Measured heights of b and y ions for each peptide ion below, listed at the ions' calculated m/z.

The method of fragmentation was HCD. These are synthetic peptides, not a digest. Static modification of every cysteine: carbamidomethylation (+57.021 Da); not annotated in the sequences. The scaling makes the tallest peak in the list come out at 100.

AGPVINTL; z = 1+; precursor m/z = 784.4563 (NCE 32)
656.398 <13>(y6) 653.362 <8>(b7) 552.314 <10>(b6) 460.277 <6>(y4) 438.271 <40>(b5) 347.193 <5>(y3) 325.187 <100>(b4) 233.150 <10>(y2) 226.119 <38>(b3)

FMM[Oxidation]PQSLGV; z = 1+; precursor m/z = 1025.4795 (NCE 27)
908.400 <6>(b8) 851.379 <30>(b7) 747.371 <10>(y7) 738.295 <10>(b6) 651.263 <11>(b5) 600.335 <100>(y6) 503.282 <1>(y5) 426.152 <22>(b3) 375.224 <1>(y4) 279.116 <2>(b2)

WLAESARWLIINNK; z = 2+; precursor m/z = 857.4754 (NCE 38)
1453.795 <35>(b12) 1414.780 <74>(y12) 1343.743 <28>(y11) 1339.752 <29>(b11) 1226.668 <85>(b10) 1113.584 <71>(b9) 1000.500 <19>(b8) 814.421 <44>(b7) 488.283 <35>(y4) 375.199 <81>(y3)
371.208 <24>(b3) 300.171 <73>(b2) 261.156 <100>(y2) 147.113 <46>(y1)

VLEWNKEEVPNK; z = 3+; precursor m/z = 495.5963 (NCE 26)
1143.579 <2>(y9) 1028.505 <8>(b8) 957.500 <6>(y8) 843.457 <5>(y7) 715.362 <8>(y6) 693.357 <62>(y11 2+) 636.815 <100>(y10 2+) 586.320 <5>(y5) 572.293 <26>(y9 2+) 479.254 <6>(y8 2+)
457.277 <7>(y4) 422.232 <2>(y7 2+) 358.208 <35>(y3) 342.202 <3>(b3) 261.156 <3>(y2) 213.160 <22>(b2) 147.113 <3>(y1)

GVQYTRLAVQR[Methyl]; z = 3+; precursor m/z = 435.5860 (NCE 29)
600.383 <4>(y5) 574.830 <100>(y9 2+) 510.801 <42>(y8 2+) 487.299 <5>(y4) 429.269 <10>(y7 2+) 416.262 <7>(y3) 378.746 <2>(y6 2+) 317.193 <4>(y2) 285.156 <2>(b3) 189.135 <6>(y1)
157.097 <8>(b2)

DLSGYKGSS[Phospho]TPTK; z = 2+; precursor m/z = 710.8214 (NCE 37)
721.352 <23>(b7) 536.235 <15>(b5) 446.261 <28>(y4) 373.172 <19>(b4) 345.213 <100>(y3) 316.150 <20>(b3) 248.160 <45>(y2) 229.118 <79>(b2) 147.113 <87>(y1)

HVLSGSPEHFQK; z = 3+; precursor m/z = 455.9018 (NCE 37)
1016.480 <10>(y9) 929.448 <3>(y8) 872.426 <4>(y7) 807.400 <11>(b8) 785.394 <17>(y6) 688.341 <7>(y5) 581.304 <22>(b6) 559.299 <20>(y4) 508.743 <3>(y9 2+) 494.272 <20>(b5)
472.733 <7>(b9 2+) 437.251 <6>(b4) 436.717 <2>(y7 2+) 422.240 <21>(y3) 393.201 <11>(y6 2+) 350.219 <17>(b3) 280.153 <6>(y4 2+) 275.171 <9>(y2) 237.135 <100>(b2) 147.113 <25>(y1)

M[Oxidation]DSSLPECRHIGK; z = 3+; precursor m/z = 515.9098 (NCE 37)
1196.620 <1>(y10) 1109.588 <1>(y9) 1092.445 <2>(b9) 996.504 <49>(y8) 899.452 <11>(y7) 770.409 <15>(y6) 699.843 <5>(y12 2+) 642.330 <13>(y11 2+) 610.378 <4>(y5) 598.814 <8>(y10 2+)
555.298 <12>(y9 2+) 546.726 <2>(b9 2+) 498.756 <100>(y8 2+) 454.277 <4>(y4) 450.229 <4>(y7 2+) 385.708 <14>(y6 2+) 350.102 <3>(b3) 317.218 <12>(y3) 263.070 <18>(b2) 204.134 <37>(y2)
147.113 <11>(y1)